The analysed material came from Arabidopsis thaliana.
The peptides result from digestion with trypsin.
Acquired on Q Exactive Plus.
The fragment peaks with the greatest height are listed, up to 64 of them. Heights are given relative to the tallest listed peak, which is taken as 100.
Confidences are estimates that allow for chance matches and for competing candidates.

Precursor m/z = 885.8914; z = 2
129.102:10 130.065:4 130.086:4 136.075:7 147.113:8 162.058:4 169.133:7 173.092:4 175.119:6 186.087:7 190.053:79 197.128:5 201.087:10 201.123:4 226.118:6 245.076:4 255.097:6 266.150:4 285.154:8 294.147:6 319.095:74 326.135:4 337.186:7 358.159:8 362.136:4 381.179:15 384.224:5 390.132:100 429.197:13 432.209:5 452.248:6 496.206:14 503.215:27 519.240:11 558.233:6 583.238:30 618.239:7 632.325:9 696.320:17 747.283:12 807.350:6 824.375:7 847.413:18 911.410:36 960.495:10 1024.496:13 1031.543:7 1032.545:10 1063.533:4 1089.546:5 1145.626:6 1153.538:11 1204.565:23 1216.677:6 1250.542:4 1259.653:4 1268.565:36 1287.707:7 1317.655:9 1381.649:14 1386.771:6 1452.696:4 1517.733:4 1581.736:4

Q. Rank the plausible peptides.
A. [Acetyl]-M[Oxidation]EAIDELSQLSDSM[Oxidation]K (0.99)

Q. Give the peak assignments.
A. b3 (390.132), b1 (190.053), b2 (319.095), y11 (1268.565), y8 (911.410), y5 (583.238), b4 (503.215), y11-CH4SO (1204.565), y8-CH4SO (847.413), y6 (696.320), y3 (381.179), y12 (1381.649), y4 (496.206), y9 (1024.496), int(EAID) (429.197), b6 (747.283), y5-CH4SO (519.240), y10 (1153.538), y1-H2O (129.102), y9-CH4SO (960.495), int(EA) (201.087), y12-CH4SO (1317.655), y6-CH4SO (632.325), y1 (147.113), int(IDE) (358.159), b5 (618.239), y7 (824.375), y7-NH3 (807.350), y2 (294.147), b2-CH4SO (255.097), y10-CH4SO (1089.546), y4-CH4SO (432.209), y11-H2O (1250.542), y1-NH3 (130.086), int(DE) (245.076), int(EA-CO) (173.092), a3 (362.136), b3-CH4SO (326.135), y13 (1452.696), y14 (1581.736), int(LS) (201.123), a1 (162.058), y14-CH4SO (1517.733)

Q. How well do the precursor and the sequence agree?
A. Theory gives m/z 885.8922; the error is then -1.0 ppm.